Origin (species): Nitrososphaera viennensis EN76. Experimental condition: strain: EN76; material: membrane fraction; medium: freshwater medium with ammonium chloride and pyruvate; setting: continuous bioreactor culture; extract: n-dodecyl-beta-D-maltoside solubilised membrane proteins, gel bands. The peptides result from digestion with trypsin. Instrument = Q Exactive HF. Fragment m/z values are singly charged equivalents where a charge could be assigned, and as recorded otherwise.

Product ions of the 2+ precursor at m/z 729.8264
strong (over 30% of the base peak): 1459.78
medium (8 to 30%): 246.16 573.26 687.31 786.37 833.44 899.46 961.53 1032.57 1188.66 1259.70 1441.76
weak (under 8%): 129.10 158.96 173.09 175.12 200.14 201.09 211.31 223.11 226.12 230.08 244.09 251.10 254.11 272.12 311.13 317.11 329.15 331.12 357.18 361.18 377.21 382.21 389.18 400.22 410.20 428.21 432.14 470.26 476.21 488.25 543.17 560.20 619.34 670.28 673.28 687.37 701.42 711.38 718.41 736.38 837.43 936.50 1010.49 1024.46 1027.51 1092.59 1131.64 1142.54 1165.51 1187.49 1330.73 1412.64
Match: DNSDQIVNPDDAR
Match confidence: 99%
Next best: -
Chemical formula: C57H91N19O26
Intensity explained: 32%
Bonds covered: 11 of 12
Organism: Nitrososphaera viennensis
Measured neutral mass: 1457.638 Da
Identified fragments: y(1) 175.12, b(2) 230.08, y(2) 246.16, b(3) 317.11, internal-SDQ 331.12, internal-DQI 357.18, y(3) 361.18, b(4) 432.14, y(4) 476.21, b(5)-NH3 543.17, b(5) 560.20, y(5) 573.26, y(6)-NH3 670.28, b(6) 673.28, y(6) 687.31, y(7) 786.37, y(8) 899.46, y(9)-NH3 1010.49, y(9) 1027.51, y(10) 1142.54